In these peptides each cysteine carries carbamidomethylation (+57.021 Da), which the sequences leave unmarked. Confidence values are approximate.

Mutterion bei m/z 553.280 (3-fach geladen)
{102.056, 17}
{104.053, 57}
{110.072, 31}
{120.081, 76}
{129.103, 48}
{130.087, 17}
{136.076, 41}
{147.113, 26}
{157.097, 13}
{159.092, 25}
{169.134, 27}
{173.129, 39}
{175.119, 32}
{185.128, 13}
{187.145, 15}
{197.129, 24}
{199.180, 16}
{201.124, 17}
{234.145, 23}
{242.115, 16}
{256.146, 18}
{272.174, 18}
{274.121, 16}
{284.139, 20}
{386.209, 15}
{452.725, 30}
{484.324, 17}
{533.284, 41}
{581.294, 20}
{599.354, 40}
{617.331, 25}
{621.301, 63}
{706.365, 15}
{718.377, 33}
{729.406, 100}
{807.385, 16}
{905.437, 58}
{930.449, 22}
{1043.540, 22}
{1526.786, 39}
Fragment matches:
102.06 → Imm-E
104.05 → Imm-M
110.07 → Imm-H
129.10 → y(1)-H2O
130.09 → y(1)-NH3
147.11 → y(1)
159.09 → Imm-W
234.15 → y(2)
533.28 → b(9)²⁺
706.37 → y(6)
930.45 → y(8)
1043.54 → y(9)
1526.79 → y(13)
Peptide: MPSWILSHLETESK (prob. 0.99)
Molecular formula: C74H116N18O23S | Calculated monoisotopic mass: 1656.8181 Da | Bonds covered: 7 of 13 | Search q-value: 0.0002 | Species: Trypanosoma brucei | Neutral mass: 1656.818 Da

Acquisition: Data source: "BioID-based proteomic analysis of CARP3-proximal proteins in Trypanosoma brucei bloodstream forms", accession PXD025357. The specimen is from Trypanosoma brucei. Recorded for this sample: material: cells; time: bloodstream form. Cleaved with trypsin. Measurements were performed with Q Exactive as the instrument. These are deconvoluted peaks, so an ion of higher charge, the precursor included, can appear at its 1+ m/z.